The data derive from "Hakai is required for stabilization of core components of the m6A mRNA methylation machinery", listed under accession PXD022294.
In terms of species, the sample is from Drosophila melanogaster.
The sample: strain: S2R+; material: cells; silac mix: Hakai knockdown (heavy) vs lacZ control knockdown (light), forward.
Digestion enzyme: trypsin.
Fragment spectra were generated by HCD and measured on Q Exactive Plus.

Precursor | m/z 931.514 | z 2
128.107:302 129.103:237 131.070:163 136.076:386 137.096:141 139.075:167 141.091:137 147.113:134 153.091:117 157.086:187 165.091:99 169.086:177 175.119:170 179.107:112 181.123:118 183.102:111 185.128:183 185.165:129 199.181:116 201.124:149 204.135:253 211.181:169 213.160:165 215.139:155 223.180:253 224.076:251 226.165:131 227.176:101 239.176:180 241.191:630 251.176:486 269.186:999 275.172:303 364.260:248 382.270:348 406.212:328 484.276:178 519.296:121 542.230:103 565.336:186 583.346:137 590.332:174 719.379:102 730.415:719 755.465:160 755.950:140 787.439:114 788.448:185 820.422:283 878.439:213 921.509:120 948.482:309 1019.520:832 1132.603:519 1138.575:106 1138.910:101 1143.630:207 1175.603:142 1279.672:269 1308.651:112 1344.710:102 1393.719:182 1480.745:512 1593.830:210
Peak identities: y1 147.113; y2 204.135; y3 275.172; y4 406.212; y5 519.296; y6 590.332; y7 719.379; y8 820.422; y9 948.482; y10 1019.520; y11 1132.603; y12 1279.672; y13 1393.719; y14 1480.745; y15 1593.830; b2 269.186; b3 382.270; b5 583.346; b6 730.415; y1-H2O 129.103; b2-H2O 251.176; b3-H2O 364.260; b5-H2O 565.336; a1 128.107; a2 241.191; LA internal 185.128; LL-CO internal 199.181; LS internal 201.124; LL internal 227.176
Interpretation: (ac)-ILLSNFLAQTEALMAGK
ID confidence: 0.85
Alternatives: nothing close
Modifications: acetylation on the N-terminus; Chemical formula: C84H140N20O25S; Backbone bonds with an ion: 15 of 16; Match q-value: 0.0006; From protein: Glucose-6-phosphate isomerase (Pgi, P52029); Location: 428-444; Protein's organism: Drosophila melanogaster